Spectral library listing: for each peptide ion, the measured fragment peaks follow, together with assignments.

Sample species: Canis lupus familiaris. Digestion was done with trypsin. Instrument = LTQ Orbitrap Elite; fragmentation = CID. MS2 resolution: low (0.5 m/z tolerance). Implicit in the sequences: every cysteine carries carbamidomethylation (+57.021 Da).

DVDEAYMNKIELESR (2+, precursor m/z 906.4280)
341.03 [0.096]
396.17 [0.092]
458.09 [0.100]
459.15 [0.124] (b4)
504.27 [0.211] (y4)
530.29 [0.154] (b5)
576.09 [0.117]
577.28 [0.115]
605.53 [0.129]
633.26 [0.437] (y5)
642.01 [0.337] (y10^2)
661.32 [0.097]
661.94 [0.090]
668.31 [0.103]
677.38 [0.213] (y11^2)
678.04 [0.098]
692.44 [0.096]
729.37 [0.091] (y6-17)
733.16 [0.348]
742.02 [0.398] (y12^2)
746.50 [0.529] (y6)
779.22 [0.118]
791.38 [0.090]
799.73 [0.746] (y13^2)
806.27 [0.161] (b7-18)
824.43 [0.093] (b7)
835.39 [0.120]
845.53 [0.202]
846.33 [0.119]
849.28 [0.420] (y14^2)
853.87 [0.099]
854.62 [0.114]
857.85 [0.124]
861.98 [0.083]
866.50 [0.302]
870.86 [0.105]
874.48 [0.158] (y7)
878.56 [0.121]
879.92 [0.119]
888.97 [0.173]
896.88 [0.087]
897.88 [0.233]
988.59 [0.640] (y8)
989.57 [0.100] (y8 iso1)
1022.38 [0.104]
1074.51 [0.124]
1119.57 [1.000] (y9)
1120.61 [0.541] (y9 iso1)
1125.02 [0.084]
1143.73 [0.097]
1162.46 [0.085] (b10-17)
1167.20 [0.108]
1179.62 [0.245] (b10)
1217.15 [0.129]
1227.44 [0.088]
1236.62 [0.084]
1282.67 [0.247] (y10)
1283.71 [0.386]
1292.58 [0.082]
1308.54 [0.138] (b11)
1353.79 [0.288] (y11)
1354.74 [0.132] (y11 iso1)
1597.70 [0.110] (y13)
1598.76 [0.172]
Est. probability: 0.99

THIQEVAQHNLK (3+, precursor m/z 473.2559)
239.18 [0.283] (b2)
265.88 [0.163]
274.57 [0.103]
356.81 [0.177]
380.48 [0.237]
403.51 [0.107]
407.18 [0.129]
413.46 [0.161]
415.12 [0.108]
423.16 [0.104]
425.31 [0.267]
427.06 [0.315]
428.04 [0.278]
429.00 [0.244]
429.97 [0.225]
431.72 [0.166]
434.79 [0.121]
437.07 [0.206]
438.13 [0.118]
439.98 [0.565] (y11^3)
442.37 [0.146]
443.97 [0.124]
445.07 [0.203]
446.22 [0.487]
452.53 [0.194]
453.18 [0.246]
455.04 [0.294]
456.09 [0.359]
458.13 [0.201]
459.44 [0.123]
461.40 [0.756]
464.09 [0.402]
465.20 [0.162]
467.07 [0.276]
484.11 [0.145]
488.13 [0.126]
508.83 [0.153]
511.36 [0.143] (y4)
522.83 [0.164]
534.02 [0.160] (y9^2)
553.09 [0.188]
558.58 [0.392]
563.35 [0.146]
578.94 [0.179]
580.07 [0.127]
587.96 [0.147]
590.33 [1.000] (y10^2)
591.07 [0.647]
593.26 [0.135]
602.11 [0.104]
609.50 [0.683] (b5)
610.35 [0.115] (b5 iso1)
615.69 [0.130]
622.70 [0.167]
637.23 [0.124]
639.57 [0.172] (y5)
642.48 [0.107]
651.19 [0.110]
657.55 [0.149]
659.15 [0.124] (y11^2)
660.03 [0.155]
708.52 [0.147] (b6)
710.64 [0.325] (y6)
711.50 [0.116] (y6 iso1)
Est. probability: 0.99